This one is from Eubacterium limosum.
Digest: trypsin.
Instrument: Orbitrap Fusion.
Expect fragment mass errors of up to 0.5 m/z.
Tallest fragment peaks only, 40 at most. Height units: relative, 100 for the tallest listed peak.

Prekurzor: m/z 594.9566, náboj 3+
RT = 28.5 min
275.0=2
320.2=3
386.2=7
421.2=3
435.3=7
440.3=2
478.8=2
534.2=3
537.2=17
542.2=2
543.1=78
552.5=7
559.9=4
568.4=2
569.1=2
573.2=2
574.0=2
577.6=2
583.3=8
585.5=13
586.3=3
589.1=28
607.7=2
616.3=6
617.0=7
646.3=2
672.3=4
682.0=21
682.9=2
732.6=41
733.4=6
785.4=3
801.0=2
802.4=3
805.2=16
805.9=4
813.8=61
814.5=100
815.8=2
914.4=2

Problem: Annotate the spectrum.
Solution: {"440.3": "y4", "435.3": "y7 2+ +HYE", "478.8": "y8 2+ +S", "682.0": "y11 2+ +MQF", "813.8": "y13 2+ +YT", "543.1": "y13 3+", "320.2": "b3 +GVY", "421.2": "b4 +T", "672.3": "b11 2+", "805.2": "y13-H2O 2+", "537.2": "y13-H2O 3+", "732.6": "y6 or y12 2+", "589.1": "precursor-H2O 3+"}

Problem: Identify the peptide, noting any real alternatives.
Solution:
#1 GVYTMQFSHYEPVPK | 99%

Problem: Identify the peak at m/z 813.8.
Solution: Ion: y13 2+. m/z: 813.8. Corresponds to the last 13 residues (YTMQFSHYEPVPK), charge 2+.

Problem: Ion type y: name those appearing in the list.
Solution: y4, y7, y8, y11 and y13.